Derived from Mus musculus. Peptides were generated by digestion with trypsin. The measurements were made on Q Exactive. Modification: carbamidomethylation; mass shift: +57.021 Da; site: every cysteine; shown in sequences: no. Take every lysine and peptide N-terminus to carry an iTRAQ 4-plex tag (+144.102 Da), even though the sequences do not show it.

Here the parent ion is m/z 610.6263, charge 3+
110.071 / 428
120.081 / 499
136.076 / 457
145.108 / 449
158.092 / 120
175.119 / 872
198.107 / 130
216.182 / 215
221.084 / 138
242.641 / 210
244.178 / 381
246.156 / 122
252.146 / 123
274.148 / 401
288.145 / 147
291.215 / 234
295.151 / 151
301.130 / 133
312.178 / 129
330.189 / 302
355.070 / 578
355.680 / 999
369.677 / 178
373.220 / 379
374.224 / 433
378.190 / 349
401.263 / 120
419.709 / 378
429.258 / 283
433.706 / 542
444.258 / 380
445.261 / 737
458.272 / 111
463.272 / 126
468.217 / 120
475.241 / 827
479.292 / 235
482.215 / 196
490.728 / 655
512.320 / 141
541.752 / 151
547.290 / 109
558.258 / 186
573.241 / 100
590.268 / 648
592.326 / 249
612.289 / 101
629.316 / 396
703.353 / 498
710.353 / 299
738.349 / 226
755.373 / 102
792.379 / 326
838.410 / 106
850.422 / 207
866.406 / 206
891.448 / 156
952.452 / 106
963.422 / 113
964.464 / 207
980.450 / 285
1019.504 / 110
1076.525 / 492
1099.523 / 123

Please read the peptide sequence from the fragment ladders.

The neutral mass of the precursor (m/z 610.6263, 3+) is 1828.857 Da.

In the y series, reading runs from the C-terminus and begins at water plus a proton (19.018):
y1 175.119: +156.101 = R
y2 312.178: +137.059 = H
y3 475.241: +163.063 = Y
y4 590.268: +115.027 = D
y5 703.353: +113.085 = L/I
y6 850.422: +147.069 = F
y7 964.464: +114.042 = N
Intact peptide (MH+) less the final y ion: 865.40 = an open gap

For the b series, read from the N-terminus and start from a proton (1.007):
b? 738.349: +737.342 = an open gap
b? 866.406: +128.057 = Q
b? 980.450: +114.044 = N

These steps get as far as (737.342 Da)QNFLDYHR, leaving the gaps open. Leu and Ile weigh the same, so both are written L.

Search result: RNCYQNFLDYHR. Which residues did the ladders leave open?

(+144.10)-RNC(+57.02)Y accounts for the 737.342 gap (calc. 737.340).
Its calculated mass is 1828.855 Da, and the precursor gives 1828.857.

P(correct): 99%
Peak assignments:
- immonium H, 110.07
- immonium F, 120.08
- immonium Y, 136.08
- whole tag, 145.11
- y1-NH3, 158.09
- y1, 175.12
- b3²⁺, 288.15
- y2-NH3, 295.15
- int(YH), 301.13
- y2, 312.18
- b4²⁺, 369.68
- b5²⁺, 433.71
- y3, 475.24
- b6-NH3²⁺, 482.22
- b6²⁺, 490.73
- a3, 547.29
- b3-NH3, 558.26
- y4-NH3, 573.24
- y4, 590.27
- b8-NH3²⁺, 612.29
- y5, 703.35
- a4, 710.35
- b4, 738.35
- a5, 838.41
- y6, 850.42
- b5, 866.41
- a6, 952.45
- b6-NH3, 963.42
- y7, 964.46
- b6, 980.45